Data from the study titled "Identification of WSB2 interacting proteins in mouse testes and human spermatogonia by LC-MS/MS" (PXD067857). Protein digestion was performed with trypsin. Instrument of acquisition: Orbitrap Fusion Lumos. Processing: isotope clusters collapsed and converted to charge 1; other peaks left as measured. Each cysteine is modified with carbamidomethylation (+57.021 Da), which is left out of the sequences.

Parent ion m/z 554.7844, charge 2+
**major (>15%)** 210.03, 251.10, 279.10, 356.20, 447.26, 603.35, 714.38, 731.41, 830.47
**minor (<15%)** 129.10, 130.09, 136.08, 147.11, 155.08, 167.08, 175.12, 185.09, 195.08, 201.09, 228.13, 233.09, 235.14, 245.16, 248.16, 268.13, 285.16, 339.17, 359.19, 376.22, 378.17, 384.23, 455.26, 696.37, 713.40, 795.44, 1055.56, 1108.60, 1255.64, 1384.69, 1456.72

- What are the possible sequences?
  DYVQK[+27.9949]AQTK
Conf.: fairly high
Could also be: none

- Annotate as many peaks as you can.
  129.10: y1-H2O, 130.09: y1-NH3, 136.08: Imm-Y, 147.11: y1, 228.13: internal VQ, 248.16: y2, 251.10: a2, 279.10: b2, 285.16: internal QK[+27.9949], 359.19: y3-NH3, 376.22: y3, 378.17: b3, 384.23: internal VQK[+27.9949], 447.26: y4, 455.26: internal VQK[+27.9949]A, 603.35: y5, 713.40: y6-H2O, 714.38: y6-NH3, 731.41: y6, 830.47: y7

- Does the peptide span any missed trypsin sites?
  No site was missed.

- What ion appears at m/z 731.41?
  For m/z 731.41, the assignment is y6: the last 6 residues (QKAQTK), charge 1+.